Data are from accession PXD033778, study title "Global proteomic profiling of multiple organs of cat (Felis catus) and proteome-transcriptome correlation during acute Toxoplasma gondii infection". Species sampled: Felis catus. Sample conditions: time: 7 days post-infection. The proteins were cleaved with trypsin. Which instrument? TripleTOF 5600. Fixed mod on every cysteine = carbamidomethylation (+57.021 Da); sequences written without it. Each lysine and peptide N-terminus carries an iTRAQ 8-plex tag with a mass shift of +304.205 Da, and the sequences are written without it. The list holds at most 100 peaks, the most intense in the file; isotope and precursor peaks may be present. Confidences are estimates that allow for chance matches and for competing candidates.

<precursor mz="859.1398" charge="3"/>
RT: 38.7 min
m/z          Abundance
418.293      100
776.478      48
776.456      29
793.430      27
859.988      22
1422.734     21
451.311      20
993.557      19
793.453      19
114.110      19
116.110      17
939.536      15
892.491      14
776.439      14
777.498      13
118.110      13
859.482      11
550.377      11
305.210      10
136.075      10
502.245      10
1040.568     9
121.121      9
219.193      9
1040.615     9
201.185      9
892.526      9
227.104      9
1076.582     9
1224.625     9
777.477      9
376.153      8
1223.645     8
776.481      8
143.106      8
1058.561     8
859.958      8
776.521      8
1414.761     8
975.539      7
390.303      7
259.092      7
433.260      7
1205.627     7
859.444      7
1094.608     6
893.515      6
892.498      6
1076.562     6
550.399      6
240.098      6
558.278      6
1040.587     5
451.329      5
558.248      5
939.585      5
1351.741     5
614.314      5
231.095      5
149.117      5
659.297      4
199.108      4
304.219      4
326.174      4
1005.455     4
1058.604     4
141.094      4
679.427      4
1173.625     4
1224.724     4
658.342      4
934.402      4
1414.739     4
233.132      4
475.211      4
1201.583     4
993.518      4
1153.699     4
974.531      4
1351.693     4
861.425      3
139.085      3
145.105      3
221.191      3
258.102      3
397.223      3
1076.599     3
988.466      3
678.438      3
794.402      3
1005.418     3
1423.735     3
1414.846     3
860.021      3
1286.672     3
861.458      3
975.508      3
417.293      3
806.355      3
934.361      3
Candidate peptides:
#1 LPYDVTTEQALTYPEVK 99%
Protein: IQ motif containing GTPase activating protein 2 (IQGAP2, A0ABI7Z515)
Peaks accounted for:
  451.311 y1
  550.377 y2
  679.427 y3
  776.481 y4
  939.536 y5
  1040.587 y6
  1153.699 y7
  1224.724 y8
  418.293 b1
  793.430 b4
  892.498 b5
  993.557 b6
  1094.608 b7
  1223.645 b8
  1351.693 b9
  1422.734 b10
  975.539 b6-H2O
  1076.599 b7-H2O
  1205.627 b8-H2O
  390.303 a1
  136.075 imm Y
  305.210 cleaved tag
  114.110 reporter ion
  116.110 reporter ion
  118.110 reporter ion
  121.121 reporter ion
  1423.735 b10 isotope